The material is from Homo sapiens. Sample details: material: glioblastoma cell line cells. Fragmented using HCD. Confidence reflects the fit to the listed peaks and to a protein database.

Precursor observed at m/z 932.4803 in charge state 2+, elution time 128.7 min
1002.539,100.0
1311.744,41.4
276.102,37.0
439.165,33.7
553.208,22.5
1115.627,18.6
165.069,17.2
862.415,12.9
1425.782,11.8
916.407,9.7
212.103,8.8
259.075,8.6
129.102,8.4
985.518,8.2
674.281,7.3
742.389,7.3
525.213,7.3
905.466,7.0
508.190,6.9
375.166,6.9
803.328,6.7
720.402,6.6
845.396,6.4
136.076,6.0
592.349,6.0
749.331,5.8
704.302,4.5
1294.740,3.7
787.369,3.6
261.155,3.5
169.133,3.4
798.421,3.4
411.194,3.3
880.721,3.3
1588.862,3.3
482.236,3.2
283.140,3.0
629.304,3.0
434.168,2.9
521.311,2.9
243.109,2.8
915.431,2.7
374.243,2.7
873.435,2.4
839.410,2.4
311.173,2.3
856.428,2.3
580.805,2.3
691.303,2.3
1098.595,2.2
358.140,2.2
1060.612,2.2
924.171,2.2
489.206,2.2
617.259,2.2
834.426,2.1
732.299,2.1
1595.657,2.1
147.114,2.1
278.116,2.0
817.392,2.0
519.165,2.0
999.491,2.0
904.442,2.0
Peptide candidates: {"M(+15.99)QYNPVLPGQQAFLNK": "99%"}
Mods: oxidation on M1 | Molecular formula: C84H130N22O24S | Monoisotopic mass: 1862.9349 Da | Error: +6.0 ppm | Cleavages seen: 11 of 15 | Measured neutral mass: 1862.946 Da | Stretches of unproven order: M1-Q2, P5-V6, P8-Q10
Ions assigned:
1002.539 → y9+
1311.744 → y12+
276.102 → b2+
439.165 → b3+
553.208 → b4+
1115.627 → y10+
862.415 → b7+
1425.782 → y13+
212.103 → b2-CH4SO+
259.075 → b2-NH3+
129.102 → y1-H2O+
985.518 → y9-NH3+
525.213 → a4+
375.166 → b3-CH4SO+
720.402 → y6+
845.396 → b7-NH3+
136.076 → immonium Y
592.349 → y5+
749.331 → b6+
1294.740 → y12-NH3+
261.155 → y2+
798.421 → b7-CH4SO+
1588.862 → y14+
482.236 → internal PGQQA
283.140 → internal PGQ
629.304 → internal PGQQAF
521.311 → y4+
374.243 → y3+
311.173 → internal NPV
1098.595 → y10-NH3+
834.426 → a7+
732.299 → b6-NH3+
147.114 → y1+
278.116 → internal YN